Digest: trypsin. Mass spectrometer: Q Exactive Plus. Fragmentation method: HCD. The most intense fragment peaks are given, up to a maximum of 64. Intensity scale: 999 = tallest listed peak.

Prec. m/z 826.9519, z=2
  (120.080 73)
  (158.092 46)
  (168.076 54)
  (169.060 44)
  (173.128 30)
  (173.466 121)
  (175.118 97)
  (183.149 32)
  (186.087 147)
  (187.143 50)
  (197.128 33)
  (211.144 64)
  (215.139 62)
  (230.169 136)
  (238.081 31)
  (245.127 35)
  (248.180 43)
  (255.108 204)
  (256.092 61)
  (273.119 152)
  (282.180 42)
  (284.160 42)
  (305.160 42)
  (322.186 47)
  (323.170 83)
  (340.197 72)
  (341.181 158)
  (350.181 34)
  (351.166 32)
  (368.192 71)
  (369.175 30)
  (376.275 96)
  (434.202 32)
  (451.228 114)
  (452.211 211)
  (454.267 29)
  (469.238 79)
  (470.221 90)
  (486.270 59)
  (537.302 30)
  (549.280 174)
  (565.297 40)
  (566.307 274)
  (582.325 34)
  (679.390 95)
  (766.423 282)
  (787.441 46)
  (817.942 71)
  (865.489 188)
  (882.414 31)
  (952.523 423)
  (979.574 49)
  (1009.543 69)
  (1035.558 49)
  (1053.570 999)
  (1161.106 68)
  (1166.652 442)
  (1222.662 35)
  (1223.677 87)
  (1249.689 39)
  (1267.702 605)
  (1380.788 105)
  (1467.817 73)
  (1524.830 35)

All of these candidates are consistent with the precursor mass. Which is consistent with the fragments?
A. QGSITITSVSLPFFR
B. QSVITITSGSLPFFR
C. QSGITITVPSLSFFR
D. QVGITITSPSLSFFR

(A)
Matched fragment ions of the b and y series: 15 for A, 6 for B, 9 for C and 3 for D.

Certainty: 99%
Ions assigned: y9 1053.570, y11 1267.702, y10 1166.652, y8 952.523, y6 766.423, y4 566.307, b3-H2O 255.108, y7 865.489, y4-NH3 549.280, b3 273.119, b2 186.087, y12 1380.788, y1 175.118, y5 679.390, b5-NH3 470.221, b5-H2O 469.238, y13 1467.817, imm(F) 120.080, precursor-H2O++ 817.942, b4-H2O 368.192, int. LP 211.144, int. IT 215.139, b3-NH3 256.092, b2-H2O 168.076, int. IT-CO 187.143, y9-H2O 1035.558, y2 322.186, a2 158.092, b2-NH3 169.060, y2-NH3 305.160, y11-H2O 1249.689, a3 245.127, y14 1524.830, b6-H2O 582.325, int. IT-H2O 197.128, int. LP-CO 183.149, b4-NH3 369.175